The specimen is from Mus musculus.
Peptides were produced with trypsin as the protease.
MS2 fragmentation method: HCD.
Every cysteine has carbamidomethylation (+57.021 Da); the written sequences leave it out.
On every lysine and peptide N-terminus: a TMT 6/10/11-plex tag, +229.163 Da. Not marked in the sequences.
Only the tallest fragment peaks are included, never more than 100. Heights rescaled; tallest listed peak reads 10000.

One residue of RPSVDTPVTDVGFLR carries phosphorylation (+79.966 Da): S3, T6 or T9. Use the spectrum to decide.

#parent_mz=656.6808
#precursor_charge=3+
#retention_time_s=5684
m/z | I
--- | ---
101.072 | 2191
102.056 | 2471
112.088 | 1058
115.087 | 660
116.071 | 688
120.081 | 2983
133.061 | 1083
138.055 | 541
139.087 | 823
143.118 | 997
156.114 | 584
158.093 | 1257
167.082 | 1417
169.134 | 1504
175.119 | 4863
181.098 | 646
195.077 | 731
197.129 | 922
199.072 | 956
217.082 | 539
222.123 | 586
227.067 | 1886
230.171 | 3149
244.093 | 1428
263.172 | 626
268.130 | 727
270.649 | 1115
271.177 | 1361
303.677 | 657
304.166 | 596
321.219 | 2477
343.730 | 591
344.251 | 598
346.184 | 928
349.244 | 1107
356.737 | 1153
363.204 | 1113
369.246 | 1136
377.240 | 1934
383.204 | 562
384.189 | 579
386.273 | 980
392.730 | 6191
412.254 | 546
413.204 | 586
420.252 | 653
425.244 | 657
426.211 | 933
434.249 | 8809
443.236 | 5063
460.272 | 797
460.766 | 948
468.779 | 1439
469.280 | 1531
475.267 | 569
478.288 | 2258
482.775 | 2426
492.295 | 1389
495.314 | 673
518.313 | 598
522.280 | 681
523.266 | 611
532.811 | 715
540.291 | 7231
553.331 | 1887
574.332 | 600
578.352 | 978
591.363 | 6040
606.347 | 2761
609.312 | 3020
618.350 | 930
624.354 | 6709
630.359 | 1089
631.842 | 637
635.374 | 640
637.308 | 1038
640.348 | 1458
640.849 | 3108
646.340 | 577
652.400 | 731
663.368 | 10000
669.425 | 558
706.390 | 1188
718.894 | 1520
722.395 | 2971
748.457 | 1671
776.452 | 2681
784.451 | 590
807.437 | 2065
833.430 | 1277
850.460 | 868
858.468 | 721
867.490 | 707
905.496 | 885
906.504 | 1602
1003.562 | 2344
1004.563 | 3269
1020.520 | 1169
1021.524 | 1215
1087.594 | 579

T6 carries the modification: RPSVDT(ph)PVTDVGFLR. Judged by b5 2+ at 392.730, b4 at 669.425 and b5 at 784.451, the fit is to T6 and not to S3. What is seen for y7 at 807.437, y8 at 906.504 and y9 at 1003.562 fits T6 and does not fit T9.

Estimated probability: 0.99
Assigned peaks: b6-H3PO4 2+ = 434.249, b5 2+ = 392.730, y5 = 591.363, y1 = 175.119, tag ion = 230.171, imm. F = 120.081, b7-H3PO4 2+ = 482.775, y9 = 1003.562, y7 = 807.437, b3-NH3 = 553.331, y8 = 906.504, b10-H3PO4 2+ = 640.348, y4 = 492.295, y2-NH3 = 271.177, y1-NH3 = 158.093, y6 = 706.390, imm. R-NH3 = 112.088, b1 = 386.273, b4-NH3 = 652.400, b6-H3PO4 = 867.490, y5-NH3 = 574.332, VGF internal = 304.166, b5 = 784.451, PVTD internal = 413.204, y4-NH3 = 475.267, b4 = 669.425